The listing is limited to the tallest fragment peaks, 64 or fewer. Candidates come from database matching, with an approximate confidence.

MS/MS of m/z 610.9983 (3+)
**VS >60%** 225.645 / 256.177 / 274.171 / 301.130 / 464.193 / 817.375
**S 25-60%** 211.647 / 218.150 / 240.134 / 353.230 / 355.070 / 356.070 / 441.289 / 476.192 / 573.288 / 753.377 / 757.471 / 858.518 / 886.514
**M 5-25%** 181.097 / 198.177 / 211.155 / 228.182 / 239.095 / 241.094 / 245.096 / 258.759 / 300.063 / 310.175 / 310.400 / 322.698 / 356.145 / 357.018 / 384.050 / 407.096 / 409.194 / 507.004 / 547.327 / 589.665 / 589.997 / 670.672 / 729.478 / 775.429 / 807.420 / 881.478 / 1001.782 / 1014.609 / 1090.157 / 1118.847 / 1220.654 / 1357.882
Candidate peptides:
1. RVPPPPIEKPM(ox)PEEAK, firm, 99%
Modifications: oxidation on M11; Molecular formula: C82H135N21O24S; Calculated mass: 1829.9710 Da; Precursor mass error: +1.2 ppm; Explained intensity: 56%; Bond coverage: 10 of 15; Protein match: Nitroreductase domain-containing protein (CT0814, Q8KE76); Protein positions: 30-45; Organism: Chlorobaculum tepidum; Measured neutral mass: 1829.973 Da; Residues the ladder does not order: R1-V2, P10-M11, P12-E14, A15-K16
Assigned peaks: y2 at 218.15 | y5 at 573.29 | y7 at 817.38 | y7^2+ at 409.19 | b2 at 256.18 | b3 at 353.23 | b4^2+ at 225.65 | b5^2+ at 274.17 | b6^2+ at 322.70 | b7 at 757.47 | b8 at 886.51 | b9 at 1014.61 | b14^2+ at 807.42 | y7-CH4SO at 753.38 | y8-CH4SO at 881.48 | y11-CH4SO at 1220.65 | a2 at 228.18 | a7 at 729.48 | a8 at 858.52 | precursor-CH4SO^3+ at 589.67 | internal PM(ox) at 245.10 | internal PEE at 356.15 | precursor-CH4SO^3+ isotope at 590.00

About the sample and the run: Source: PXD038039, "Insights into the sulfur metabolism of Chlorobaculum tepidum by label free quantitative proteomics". Sample: Chlorobaculum tepidum TLS. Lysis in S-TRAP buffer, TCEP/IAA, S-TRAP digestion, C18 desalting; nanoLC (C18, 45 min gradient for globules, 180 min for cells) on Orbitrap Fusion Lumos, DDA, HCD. Conditions of this sample: material: whole cell lysate; time: 40 hours post incubation. Proteolysis was carried out with trypsin. Acquired with HCD fragmentation.